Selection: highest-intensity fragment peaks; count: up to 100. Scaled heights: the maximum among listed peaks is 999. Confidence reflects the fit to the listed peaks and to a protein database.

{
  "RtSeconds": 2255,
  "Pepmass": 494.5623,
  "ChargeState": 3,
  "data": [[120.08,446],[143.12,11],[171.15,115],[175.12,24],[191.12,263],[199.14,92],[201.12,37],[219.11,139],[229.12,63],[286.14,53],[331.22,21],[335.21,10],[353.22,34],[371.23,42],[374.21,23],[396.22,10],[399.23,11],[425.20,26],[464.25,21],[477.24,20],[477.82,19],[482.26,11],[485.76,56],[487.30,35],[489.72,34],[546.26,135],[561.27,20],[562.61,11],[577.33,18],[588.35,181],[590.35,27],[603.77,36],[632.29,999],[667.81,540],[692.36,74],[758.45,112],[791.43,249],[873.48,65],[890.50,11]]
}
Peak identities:
y1 +R: 175.12
y2 +R: 331.22
y6^2: 425.20
y7^2 +E: 489.72
y8^2 +I: 546.26
y9^2 +D: 603.77
y10^2 +G: 632.29
y11^2 +A: 667.81
b2 +FA: 219.11
a2: 191.12
int(DI-28): 201.12
int(DI): 229.12
int(GDI): 286.14
Imm-F: 120.08
Rank 1: FAGDIEEMEERR
Estimated probability: 0.99
Elemental formula: C61H96N18O23S | Backbone bonds with an ion: 8 of 11 | Protein: Zinc phosphodiesterase ELAC protein 2 (ELAC2, Q9BQ52) | Species: Homo sapiens

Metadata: Sampled organism(s): Homo sapiens. Note that fragmentation was by HCD.